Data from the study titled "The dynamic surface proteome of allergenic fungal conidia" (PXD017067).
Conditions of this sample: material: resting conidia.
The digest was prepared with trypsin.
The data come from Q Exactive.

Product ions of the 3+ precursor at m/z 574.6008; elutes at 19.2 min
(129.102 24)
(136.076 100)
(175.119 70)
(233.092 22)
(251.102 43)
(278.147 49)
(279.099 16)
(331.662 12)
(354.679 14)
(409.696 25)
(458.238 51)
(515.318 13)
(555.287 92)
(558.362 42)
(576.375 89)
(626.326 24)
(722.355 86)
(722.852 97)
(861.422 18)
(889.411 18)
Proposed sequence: YDPGRDTYQAPPADR
Match probability: 0.90
Formula: C74H108N22O26 | Explained intensity: 69% | Bond coverage: 5 of 14 | Measured neutral mass: 1720.781 Da | Cleavage: one end was not made by the enzyme | Residues whose order the peaks leave open: Y1-D2, P3-Q9, P12-D14
Ion assignments: 175.119 (y1), 458.238 (y4), 555.287 (y5), 278.147 (y5(2+)), 626.326 (y6), 722.355 (y13(2+)), 279.099 (b2), 251.102 (a2), 136.076 (immonium Y), 722.852 (y13(2+)+i)